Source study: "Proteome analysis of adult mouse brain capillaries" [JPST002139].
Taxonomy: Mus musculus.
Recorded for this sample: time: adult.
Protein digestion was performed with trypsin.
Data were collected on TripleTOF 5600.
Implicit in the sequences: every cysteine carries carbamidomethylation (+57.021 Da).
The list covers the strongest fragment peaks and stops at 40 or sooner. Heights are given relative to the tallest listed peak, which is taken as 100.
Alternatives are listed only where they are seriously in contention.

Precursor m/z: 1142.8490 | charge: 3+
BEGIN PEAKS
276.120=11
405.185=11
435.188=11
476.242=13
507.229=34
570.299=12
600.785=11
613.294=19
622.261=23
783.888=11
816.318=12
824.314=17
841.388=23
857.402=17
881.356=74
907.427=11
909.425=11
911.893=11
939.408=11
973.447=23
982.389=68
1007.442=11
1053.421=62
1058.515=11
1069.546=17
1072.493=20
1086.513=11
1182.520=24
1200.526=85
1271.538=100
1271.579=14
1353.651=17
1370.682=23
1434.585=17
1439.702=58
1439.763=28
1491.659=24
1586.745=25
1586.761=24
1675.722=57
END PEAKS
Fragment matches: 507.229 (y_4), 622.261 (y_5 +D), 824.314 (y_7 +SD), 881.356 (y_8 +G), 982.389 (y_9 +T), 1053.421 (y_10 +A), 1271.538 (y_12 +AF), 1434.585 (y_13 +Y), 1675.722 (y_16 +PSG), 911.893 (y_17(2+) +F), 973.447 (b_9), 1086.513 (b_10 +I), 600.785 (b_11(2+) +N), 1271.579 (b_12 +A), 1370.682 (b_13 +V), 841.388 (b_8-17), 1353.651 (b_13-17), 1439.702 (b_14-18), 1586.761 (b_15-18)
Match: QSFTGHISDINAVSFFPSGYAFATGSDDATCR
Match probability: 90%
PTMs: only the fixed ones | Chemical formula: C150H216N40O51S | Calculated monoisotopic mass: 3425.5259 Da | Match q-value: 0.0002 | Protein match: Guanine nucleotide-binding protein subunit beta-4 (Gnb4, P29387) | Protein positions: 220-251 | Order taken from the database: Q1-D9, S14-F15, P17-G19, A21-F22, S26-D27, A29-R32